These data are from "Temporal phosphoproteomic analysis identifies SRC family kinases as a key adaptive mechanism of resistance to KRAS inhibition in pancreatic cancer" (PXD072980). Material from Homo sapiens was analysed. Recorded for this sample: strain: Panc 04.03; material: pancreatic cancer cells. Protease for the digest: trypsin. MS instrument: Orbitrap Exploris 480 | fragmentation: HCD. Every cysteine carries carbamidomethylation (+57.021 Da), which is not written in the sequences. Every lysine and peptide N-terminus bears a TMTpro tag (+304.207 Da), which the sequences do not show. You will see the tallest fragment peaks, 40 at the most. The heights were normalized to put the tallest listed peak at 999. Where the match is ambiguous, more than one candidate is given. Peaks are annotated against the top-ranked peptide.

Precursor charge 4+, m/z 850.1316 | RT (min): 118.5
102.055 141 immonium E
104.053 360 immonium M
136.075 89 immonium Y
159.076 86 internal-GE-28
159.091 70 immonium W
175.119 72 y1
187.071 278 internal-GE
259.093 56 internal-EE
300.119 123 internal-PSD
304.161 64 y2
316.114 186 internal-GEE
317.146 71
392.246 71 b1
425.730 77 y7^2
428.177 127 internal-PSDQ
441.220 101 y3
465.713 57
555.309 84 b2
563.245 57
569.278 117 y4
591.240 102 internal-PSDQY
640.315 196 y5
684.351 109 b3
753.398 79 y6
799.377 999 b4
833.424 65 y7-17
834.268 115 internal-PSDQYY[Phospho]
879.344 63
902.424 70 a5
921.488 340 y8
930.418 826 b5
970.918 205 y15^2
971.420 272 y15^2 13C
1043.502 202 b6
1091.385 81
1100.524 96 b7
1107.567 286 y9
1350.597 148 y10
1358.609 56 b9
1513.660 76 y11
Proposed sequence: SYEDMIGEEVPSDQYY[Phospho]WAPLAQHER
Confidence: very likely, 90%
Competing matches: SYEDMIGEEVPSDQY[Phospho]YWAPLAQHER (long shot, 5%)
Positional isomers that this scan does not fully resolve.
PTMs: phosphorylation on Y16 | Chemical formula: C142[13C]7H215N34[15N]2O51PS | Calculated mass: 3396.4971 Da | Share of listed intensity explained: 95% | Cleavages seen: 20 of 24 | Protein match: Catenin delta-1 (CTNND1, O60716) | Residues the ladder does not order: P11-Q14